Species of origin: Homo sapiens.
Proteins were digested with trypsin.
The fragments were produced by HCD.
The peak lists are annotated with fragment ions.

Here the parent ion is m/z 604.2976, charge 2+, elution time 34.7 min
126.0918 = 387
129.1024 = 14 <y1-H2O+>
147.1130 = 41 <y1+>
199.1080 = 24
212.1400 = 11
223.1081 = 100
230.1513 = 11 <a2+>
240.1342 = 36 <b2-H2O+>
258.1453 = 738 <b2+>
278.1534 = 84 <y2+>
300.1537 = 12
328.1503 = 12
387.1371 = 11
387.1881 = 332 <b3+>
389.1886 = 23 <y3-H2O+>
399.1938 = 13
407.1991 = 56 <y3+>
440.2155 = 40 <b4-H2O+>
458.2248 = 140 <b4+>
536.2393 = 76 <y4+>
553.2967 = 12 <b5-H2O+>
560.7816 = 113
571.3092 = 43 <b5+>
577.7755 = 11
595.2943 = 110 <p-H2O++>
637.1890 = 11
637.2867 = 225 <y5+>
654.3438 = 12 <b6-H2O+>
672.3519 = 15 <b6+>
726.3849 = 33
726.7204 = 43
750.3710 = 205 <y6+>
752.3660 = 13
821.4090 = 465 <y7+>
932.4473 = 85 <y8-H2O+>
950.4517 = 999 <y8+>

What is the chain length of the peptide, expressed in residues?
10 residues.

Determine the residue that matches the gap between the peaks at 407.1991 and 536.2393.
They sit 129.0402 apart, and that matches glutamate (E) (residue mass 129.0426).

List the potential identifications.
[Acetyl]-SKEALTEEMK (98%)

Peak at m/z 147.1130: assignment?
The peak at m/z 147.1130 is the ion y1+, which here means the last residue (K), charge 1+.

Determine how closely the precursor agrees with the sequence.
Using the theoretical m/z of 604.2974, one obtains an error of +0.4 ppm.

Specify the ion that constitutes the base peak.
Ion: y8+. m/z: 950.4517. Corresponds to the last 8 residues (EALTEEMK), charge 1+.

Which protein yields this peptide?
Protein phosphatase 1 regulatory subunit 21 (PPP1R21, Q6ZMI0), residues 709 to 718.